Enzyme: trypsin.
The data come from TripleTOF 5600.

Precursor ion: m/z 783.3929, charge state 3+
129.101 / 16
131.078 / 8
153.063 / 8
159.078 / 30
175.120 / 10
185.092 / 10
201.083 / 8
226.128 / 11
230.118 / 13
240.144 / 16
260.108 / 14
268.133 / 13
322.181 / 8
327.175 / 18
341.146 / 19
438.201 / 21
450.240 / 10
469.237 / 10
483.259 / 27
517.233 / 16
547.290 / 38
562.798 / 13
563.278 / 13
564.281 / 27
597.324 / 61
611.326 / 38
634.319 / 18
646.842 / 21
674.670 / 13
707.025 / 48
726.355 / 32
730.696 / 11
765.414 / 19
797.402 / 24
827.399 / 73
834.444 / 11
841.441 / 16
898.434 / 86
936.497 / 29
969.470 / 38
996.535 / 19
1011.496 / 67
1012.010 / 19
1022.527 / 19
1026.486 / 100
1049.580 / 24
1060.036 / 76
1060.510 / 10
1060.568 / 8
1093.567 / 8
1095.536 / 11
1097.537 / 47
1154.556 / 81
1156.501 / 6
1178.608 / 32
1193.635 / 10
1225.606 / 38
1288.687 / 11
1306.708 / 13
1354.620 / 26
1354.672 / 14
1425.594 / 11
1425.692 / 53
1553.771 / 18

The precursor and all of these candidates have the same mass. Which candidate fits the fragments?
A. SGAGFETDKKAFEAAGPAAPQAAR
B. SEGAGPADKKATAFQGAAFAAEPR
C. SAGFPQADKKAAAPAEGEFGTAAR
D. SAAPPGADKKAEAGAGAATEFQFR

Final answer: D, SAAPPGADKKAEAGAGAATEFQFR. Matched ions (b and y): 1 for A, 1 for B, 3 for C and 19 for D.

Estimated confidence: 99%
Fragment matches: b_2 (159.078), y_1 (175.120), PGAD internal (341.146), PPGAD internal (438.201), y_3 (450.240), PGADK internal (469.237), y_4 (597.324), y_21^3 (707.025), y_5 (726.355), y_22^3 (730.696), y_6 (827.399), y_16^2 (841.441), y_7 (898.434), y_8 (969.470), y_20^2 (1011.496), y_9 (1026.486), y_21^2 (1060.036), y_22^2 (1095.536), y_10 (1097.537), y_11 (1154.556), y_12 (1225.606), y_13 (1354.620), y_14 (1425.692), y_15 (1553.771)